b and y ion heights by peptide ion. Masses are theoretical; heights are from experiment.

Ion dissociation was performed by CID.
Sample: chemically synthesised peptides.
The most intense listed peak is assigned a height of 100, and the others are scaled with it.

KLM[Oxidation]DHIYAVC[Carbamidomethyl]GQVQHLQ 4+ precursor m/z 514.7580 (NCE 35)
147.076	2	y1
195.114	1	b3 2+
199.113	1	y3 2+
214.441	1	b5 3+
242.186	1	b2
252.135	1	b6 3+
260.160	4	y2
263.143	3	y4 2+
312.677	10	y5 2+
321.157	1	b5 2+
330.169	1	b8 3+
363.192	2	b9 3+
376.706	3	y6 2+
377.699	2	b6 2+
389.222	1	b3
397.219	15	y3
405.217	1	y7 2+
416.535	13	b10 3+
435.542	8	b11 3+
459.231	3	b7 2+
478.229	31	b12 3+
485.232	8	y8 2+
494.750	20	b8 2+
504.249	6	b4
511.251	1	b13 3+
518.261	1	y13 3+
525.278	36	y4
534.766	1	y9 2+
544.284	58	b9 2+
553.938	8	b14 3+
556.603	2	y14 3+
570.285	2	y10 2+
599.624	16	b15 3+
605.615	4	y15 3+
624.299	91	b10 2+
624.346	91	y5
641.308	6	b5
643.310	5	y16 3+
651.817	3	y11 2+
652.810	19	b11 2+
708.359	8	y12 2+
716.839	100	b12 2+
752.405	3	y6
754.392	1	b6
766.373	7	b13 2+
809.426	5	y7
830.403	1	b14 2+
834.402	1	y14 2+
898.932	1	b15 2+
907.919	1	y15 2+
917.455	1	b7
955.474	1	b16 2+
964.461	1	y16 2+
969.457	1	y8
988.492	1	b8
1087.560	1	b9
1247.591	1	b10
1304.613	1	b11

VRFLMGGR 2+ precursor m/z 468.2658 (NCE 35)
175.119	13	y1
232.140	2	y2
256.177	19	b2
267.147	1	y5 2+
289.162	14	y3
324.189	1	b5 2+
381.210	3	b7 2+
403.245	15	b3
418.732	11	y7 2+
420.202	29	y4
516.329	17	b4
533.286	29	y5
647.370	28	b5
680.355	100	y6
704.391	12	b6
761.413	28	b7
836.456	1	y7

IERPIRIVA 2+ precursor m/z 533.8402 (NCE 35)
189.123	3	y2
243.134	4	b2
248.648	1	b4 2+
286.200	1	y5 2+
302.207	1	y3
305.190	1	b5 2+
334.726	1	y6 2+
383.240	42	b6 2+
399.235	24	b3
412.777	100	y7 2+
439.782	19	b7 2+
458.309	4	y4
477.298	10	y8 2+
489.316	58	b8 2+
496.288	2	b4
571.393	1	y5
609.372	4	b5
668.445	64	y6
765.473	3	b6
824.547	1	y7
878.557	1	b7
953.589	1	y8
977.625	1	b8

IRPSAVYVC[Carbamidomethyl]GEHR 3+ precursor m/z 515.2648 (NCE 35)
156.593	2	y2 2+
175.119	5	y1
184.126	1	b3 2+
221.114	1	y3 2+
249.625	2	y4 2+
263.161	2	b5 2+
270.192	4	b2
312.178	18	y2
312.695	18	b6 2+
329.640	25	y5 2+
379.174	21	y6 2+
394.227	24	b7 2+
441.220	6	y3
443.761	16	b8 2+
454.277	1	b4
460.706	25	y7 2+
498.242	56	y4
510.240	1	y8 2+
523.776	2	b9 2+
525.314	13	b5
545.759	1	y9 2+
552.287	1	b10 2+
589.275	1	y10 2+
616.808	1	b11 2+
624.383	67	b6
637.801	11	y11 2+
658.273	100	y5
685.338	11	b12 2+
715.852	1	y12 2+
757.341	29	y6
787.446	60	b7
886.515	18	b8
920.404	8	y7
1019.473	1	y8
1046.545	1	b9
1103.567	1	b10
1177.542	1	y10
1232.609	1	b11
1274.595	1	y11

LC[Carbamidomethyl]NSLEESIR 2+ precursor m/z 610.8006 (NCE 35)
175.119	1	y1
274.122	27	b2
288.203	4	y2
317.164	1	y5 2+
375.235	13	y3
388.165	5	b3
474.243	1	y8 2+
475.197	8	b4
504.278	21	y4
554.259	27	y9 2+
588.281	11	b5
633.320	44	y5
717.324	6	b6
746.404	22	y6
833.436	26	y7
846.366	4	b7
933.398	1	b8
947.479	100	y8
1046.482	3	b9
1107.510	3	y9

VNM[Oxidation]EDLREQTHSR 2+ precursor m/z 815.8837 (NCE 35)
262.151	2	y2
361.154	1	b3
399.210	5	y3
457.234	3	y7 2+
490.197	2	b4
500.258	5	y4
502.229	2	b8 2+
513.776	100	y8 2+
566.259	1	b9 2+
571.289	18	y9 2+
605.224	6	b5
616.782	1	b10 2+
628.316	24	y5
635.810	2	y10 2+
685.312	6	b11 2+
709.328	6	y11 2+
718.308	3	b6
757.359	12	y6
766.350	11	y12 2+
874.409	3	b7
913.460	1	y7
1003.451	6	b8
1026.544	12	y8
1131.510	3	b9
1141.571	1	y9
1270.613	1	y10
1369.616	1	b11
1456.649	3	b12

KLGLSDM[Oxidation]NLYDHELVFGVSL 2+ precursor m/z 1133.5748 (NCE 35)
375.224	1	y4
412.292	1	b4
499.324	1	b5
522.292	4	y5
558.290	2	y10 2+
576.292	3	b10 2+
614.351	6	b6
621.361	1	y6
633.805	1	b11 2+
639.822	2	y11 2+
702.335	2	b12 2+
734.445	2	y7
753.385	2	y13 2+
761.386	1	b7
766.856	4	b13 2+
823.398	11	b14 2+
826.903	3	y14 2+
863.487	4	y8
872.932	18	b15 2+
875.429	4	b8
884.417	6	y15 2+
927.933	8	y16 2+
946.467	31	b16 2+
974.977	14	b17 2+
984.475	13	y17 2+
988.513	5	b9
1000.546	7	y9
1024.511	59	b18 2+
1068.027	100	b19 2+
1069.527	16	y19 2+
1115.573	34	y10
1151.577	4	b10
1266.604	9	b11
1278.636	3	y11
1391.721	3	y12
1403.662	2	b12
1505.763	1	y13
1532.705	2	b13
1645.789	5	b14
1652.799	3	y14
1744.857	8	b15
1767.826	1	y15
1854.858	1	y16
1891.926	1	b16
1948.947	1	b17
1967.942	1	y17

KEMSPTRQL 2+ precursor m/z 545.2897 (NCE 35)
258.145	9	b2
259.158	1	y4 2+
260.160	2	y2
287.139	1	b5 2+
307.685	3	y5 2+
351.201	1	y6 2+
389.185	12	b3
415.713	3	b7 2+
416.262	6	y3
476.217	12	b4
479.742	14	b8 2+
481.242	1	y8 2+
517.309	4	y4
573.270	2	b5
614.362	74	y5
674.318	1	b6
701.394	59	y6
830.419	9	b7
832.435	100	y7
958.477	1	b8
961.477	79	y8

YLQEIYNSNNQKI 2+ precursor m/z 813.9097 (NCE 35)
260.197	5	y2
277.155	4	b2
352.190	1	y6 2+
388.255	6	y3
405.213	9	b3
409.212	1	y7 2+
490.743	1	y8 2+
502.298	9	y4
534.256	23	b4
547.285	1	y9 2+
616.341	12	y5
647.340	37	b5
675.836	26	y11 2+
703.373	28	y6
732.378	4	y12 2+
748.362	8	b12 2+
810.403	1	b6
817.416	3	y7
924.446	13	b7
980.480	100	y8
1011.478	7	b8
1093.564	26	y9
1125.521	5	b9
1222.606	25	y10
1239.564	6	b10
1350.665	16	y11
1367.623	19	b11
1463.749	1	y12
1495.718	1	b12

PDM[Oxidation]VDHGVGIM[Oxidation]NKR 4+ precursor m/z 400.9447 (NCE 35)
152.111	1	y2 2+
175.119	5	y1
209.132	2	y3 2+
213.087	9	b2
226.464	2	y5 3+
245.471	1	y6 3+
278.494	1	y7 3+
282.650	7	y4 2+
303.214	3	y2
339.192	2	y5 2+
343.187	56	y9 3+
356.142	31	b6 2+
360.122	7	b3
367.703	21	y6 2+
381.529	9	y10 3+
414.552	10	y11 3+
417.237	28	y7 2+
417.257	28	y3
434.187	3	b8 2+
445.747	56	y8 2+
459.191	11	b4
462.698	8	b9 2+
463.564	38	y12 3+
476.220	5	b13 3+
501.906	100	y13 3+
514.277	15	y9 2+
519.240	7	b10 2+
564.292	8	y4
571.790	12	y10 2+
574.218	14	b5
592.757	1	b11 2+
621.325	14	y11 2+
649.779	1	b12 2+
677.376	1	y5
694.842	1	y12 2+
711.277	1	b6
734.398	3	y6
752.356	1	y13 2+
768.298	1	b7
867.367	1	b8
890.488	1	y8
924.388	1	b9
1037.472	1	b10

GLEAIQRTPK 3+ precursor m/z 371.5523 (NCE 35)
122.586	1	y2 2+
147.113	1	y1
171.113	9	b2
173.110	1	y3 2+
244.166	1	y2
251.161	1	y4 2+
300.155	1	b3
315.190	1	y5 2+
345.213	1	y3
371.193	1	b4
371.732	1	y6 2+
384.722	1	b7 2+
407.251	9	y7 2+
435.246	1	b8 2+
471.772	100	y8 2+
484.277	2	b5
501.314	1	y4
528.314	1	y9 2+
612.335	1	b6
629.373	1	y5
742.457	1	y6
768.436	1	b7
813.494	1	y7
869.484	1	b8